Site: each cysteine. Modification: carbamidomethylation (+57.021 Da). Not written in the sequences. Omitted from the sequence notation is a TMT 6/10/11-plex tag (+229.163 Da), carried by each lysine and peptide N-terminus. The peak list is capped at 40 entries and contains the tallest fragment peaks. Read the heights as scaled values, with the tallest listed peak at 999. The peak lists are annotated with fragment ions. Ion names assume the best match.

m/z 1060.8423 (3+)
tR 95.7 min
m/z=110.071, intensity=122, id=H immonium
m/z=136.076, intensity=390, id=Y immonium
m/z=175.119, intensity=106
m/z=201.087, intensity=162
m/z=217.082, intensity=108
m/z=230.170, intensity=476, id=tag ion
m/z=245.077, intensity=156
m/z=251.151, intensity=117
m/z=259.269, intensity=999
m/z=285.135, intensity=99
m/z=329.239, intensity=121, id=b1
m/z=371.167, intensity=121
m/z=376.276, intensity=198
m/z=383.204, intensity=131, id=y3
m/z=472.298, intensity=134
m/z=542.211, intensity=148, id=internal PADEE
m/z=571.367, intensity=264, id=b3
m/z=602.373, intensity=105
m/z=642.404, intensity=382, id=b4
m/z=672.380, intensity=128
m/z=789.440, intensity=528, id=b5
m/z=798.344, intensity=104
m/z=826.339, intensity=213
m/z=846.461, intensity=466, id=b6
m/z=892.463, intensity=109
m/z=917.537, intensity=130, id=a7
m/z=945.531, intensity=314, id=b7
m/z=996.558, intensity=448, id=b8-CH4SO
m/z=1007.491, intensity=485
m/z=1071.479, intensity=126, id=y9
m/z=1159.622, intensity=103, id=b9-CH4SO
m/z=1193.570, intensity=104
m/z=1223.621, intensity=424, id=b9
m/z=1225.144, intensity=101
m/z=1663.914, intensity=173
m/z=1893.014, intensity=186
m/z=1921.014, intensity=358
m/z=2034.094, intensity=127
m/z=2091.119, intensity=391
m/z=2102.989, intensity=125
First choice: VLEAM[+15.9949]GVDYIDESEVLTPADEEFHLN (confidence 0.90)
Molecular formula: C137[13C]4H215N30[15N]O50S | Mass error: -0.3 ppm | Explained intensity: 48% | Cleavages seen: 9 of 25 | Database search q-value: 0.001 | Source protein: Pyridoxal 5'-phosphate synthase subunit PdxS (pdxS, P37527) | Position in protein: 92-117 | Organism: Bacillus subtilis | Measured neutral mass: 3179.505 Da | Order not shown by the fragments: L2-E3, D8-Y9, I10-T17, P18-F23, H24-N26

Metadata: The analysed material came from Bacillus subtilis PY79. Sample conditions: strain: PY79; material: mature spores; extract: high pH reversed-phase peptide fraction; fraction: 1. The digest was prepared with trypsin. Data were collected on Orbitrap Fusion.